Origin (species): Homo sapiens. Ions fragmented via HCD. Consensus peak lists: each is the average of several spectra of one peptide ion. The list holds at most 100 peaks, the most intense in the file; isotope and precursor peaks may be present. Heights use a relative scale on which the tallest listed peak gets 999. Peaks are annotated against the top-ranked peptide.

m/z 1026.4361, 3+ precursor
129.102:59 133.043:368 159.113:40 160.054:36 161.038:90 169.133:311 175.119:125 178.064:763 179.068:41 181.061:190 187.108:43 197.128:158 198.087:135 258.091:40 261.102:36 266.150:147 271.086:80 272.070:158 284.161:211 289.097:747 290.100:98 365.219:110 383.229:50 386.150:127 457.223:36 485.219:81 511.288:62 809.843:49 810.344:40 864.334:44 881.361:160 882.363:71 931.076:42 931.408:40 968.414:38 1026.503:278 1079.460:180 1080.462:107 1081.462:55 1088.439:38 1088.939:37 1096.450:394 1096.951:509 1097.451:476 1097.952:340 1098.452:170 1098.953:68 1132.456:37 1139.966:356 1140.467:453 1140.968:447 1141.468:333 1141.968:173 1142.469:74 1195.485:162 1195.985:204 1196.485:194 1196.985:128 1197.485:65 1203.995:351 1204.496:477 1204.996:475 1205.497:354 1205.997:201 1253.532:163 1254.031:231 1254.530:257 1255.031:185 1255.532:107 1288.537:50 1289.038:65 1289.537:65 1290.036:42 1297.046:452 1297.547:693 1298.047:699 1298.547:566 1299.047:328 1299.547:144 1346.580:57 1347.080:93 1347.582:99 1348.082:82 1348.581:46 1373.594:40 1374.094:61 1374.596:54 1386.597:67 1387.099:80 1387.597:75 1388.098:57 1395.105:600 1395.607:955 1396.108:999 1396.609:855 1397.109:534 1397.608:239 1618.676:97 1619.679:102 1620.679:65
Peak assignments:
mz,ion
175.119,y1 +R
881.361,y7
1079.460,y9 +PT
1618.676,y14
809.843,y14^2
1096.450,y18^2
1139.966,y19^2 +S
1203.995,y20^2 +Q
1253.532,y21^2 +V
1297.046,y22^2 +S
1346.580,y23^2 +V
1395.105,y24^2 +P
289.097,b2 +C(+57.02)Q
386.150,b3 +P
485.219,b4 +V
864.334,y7-17
1195.485,y20-17^2
1288.537,y22-17^2
1386.597,y24-17^2
271.086,b2-18
272.070,b2-17
133.043,a1
261.102,a2
457.223,a4
159.113,internal VS-28
169.133,internal PV-28
187.108,internal VS
197.128,internal PV
258.091,internal PC(+57.02)
266.150,internal PVS-18
284.161,internal PVS
383.229,internal PVSV
511.288,internal PVSVQ
290.100,b2 iso1
810.344,y14^2 iso1
882.363,y7 iso1
1080.462,y9 iso1
1081.462,y9 iso2
1096.951,y18^2 iso1
1097.451,y18^2 iso2
1097.952,y18^2 iso3
1140.467,y19^2 iso1
1140.968,y19^2 iso2
1141.468,y19^2 iso3
1195.985,y20-17^2 iso1
1196.485,y20-17^2 iso2
1196.985,y20-17^2 iso3
1204.496,y20^2 iso1
1204.996,y20^2 iso2
1205.497,y20^2 iso3
1254.031,y21^2 iso1
1254.530,y21^2 iso2
1255.031,y21^2 iso3
1289.038,y22-17^2 iso1
1289.537,y22-17^2 iso2
1290.036,y22-17^2 iso3
1297.547,y22^2 iso1
1298.047,y22^2 iso2
1298.547,y22^2 iso3
1347.080,y23^2 iso1
1347.582,y23^2 iso2
1348.082,y23^2 iso3
1387.099,y24-17^2 iso1
1387.597,y24-17^2 iso2
1388.098,y24-17^2 iso3
1395.607,y24^2 iso1
1396.108,y24^2 iso2
1396.609,y24^2 iso3
1619.679,y14 iso1
1620.679,y14 iso2
Sequence: C(+57.02)QPVSVQSPC(+57.02)C(+57.02)RPPC(+57.02)GQPTPC(+57.02)STTC(+57.02)R
Probability: 0.99
Monoisotopic mass: 3076.2864 Da